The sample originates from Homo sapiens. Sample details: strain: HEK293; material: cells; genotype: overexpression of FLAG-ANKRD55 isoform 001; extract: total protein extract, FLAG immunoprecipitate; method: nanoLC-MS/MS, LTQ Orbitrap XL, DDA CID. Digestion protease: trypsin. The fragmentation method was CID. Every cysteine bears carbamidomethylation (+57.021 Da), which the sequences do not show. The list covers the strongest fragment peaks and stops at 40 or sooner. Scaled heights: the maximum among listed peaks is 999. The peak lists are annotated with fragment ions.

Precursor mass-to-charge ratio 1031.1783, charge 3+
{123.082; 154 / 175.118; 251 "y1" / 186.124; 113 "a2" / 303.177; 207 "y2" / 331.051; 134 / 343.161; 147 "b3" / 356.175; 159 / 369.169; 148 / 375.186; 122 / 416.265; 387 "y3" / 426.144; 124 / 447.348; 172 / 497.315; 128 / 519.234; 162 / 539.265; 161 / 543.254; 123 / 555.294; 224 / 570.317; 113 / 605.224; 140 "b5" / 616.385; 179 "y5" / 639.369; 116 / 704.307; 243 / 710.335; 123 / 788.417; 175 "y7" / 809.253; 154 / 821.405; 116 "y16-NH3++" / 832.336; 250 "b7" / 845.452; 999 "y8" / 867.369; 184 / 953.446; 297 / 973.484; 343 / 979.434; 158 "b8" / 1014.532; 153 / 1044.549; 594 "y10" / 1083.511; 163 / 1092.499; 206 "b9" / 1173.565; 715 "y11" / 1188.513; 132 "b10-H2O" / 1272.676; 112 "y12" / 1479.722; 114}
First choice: NVEDM(ox)VQFINNILDGTVEAQGGDSILQR [99%]
Calculated mass: 3090.4928 Da | Error: +6.6 ppm | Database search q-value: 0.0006 | Protein's organism: Homo sapiens | Stretches of unproven order: N1-E3, D4-M5, V6-Q7, N10-T16, A19-Q20, G22-D23, S24-I25